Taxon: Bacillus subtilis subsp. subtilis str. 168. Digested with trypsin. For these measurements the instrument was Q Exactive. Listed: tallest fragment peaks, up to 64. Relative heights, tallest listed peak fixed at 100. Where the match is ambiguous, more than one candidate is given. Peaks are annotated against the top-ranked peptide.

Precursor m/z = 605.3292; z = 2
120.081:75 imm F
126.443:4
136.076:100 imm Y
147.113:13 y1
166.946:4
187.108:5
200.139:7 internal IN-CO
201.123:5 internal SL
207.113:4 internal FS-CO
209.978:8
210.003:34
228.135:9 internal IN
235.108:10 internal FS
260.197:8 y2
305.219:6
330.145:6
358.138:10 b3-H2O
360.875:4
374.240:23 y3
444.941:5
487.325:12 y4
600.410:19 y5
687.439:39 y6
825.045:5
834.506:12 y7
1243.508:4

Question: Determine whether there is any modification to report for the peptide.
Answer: Yep: cyclisation to pyroglutamate on the N-terminus.

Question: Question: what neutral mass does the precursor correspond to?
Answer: From (m/z − 1.00728) × 2 we get 1208.644 Da.

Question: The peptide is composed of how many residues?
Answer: 10 residues long.

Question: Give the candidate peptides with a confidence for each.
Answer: (-17.03)-QTYFSLINIK
How sure: secure
Other possibilities: none found

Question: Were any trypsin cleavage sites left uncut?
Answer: Missed cleavages: none.

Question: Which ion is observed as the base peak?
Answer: Assignment for m/z 136.076: imm Y, i.e. the immonium ion of tyrosine.

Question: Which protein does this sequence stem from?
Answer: Regulatory protein RapC (rapC, P94415), residues 157 to 166.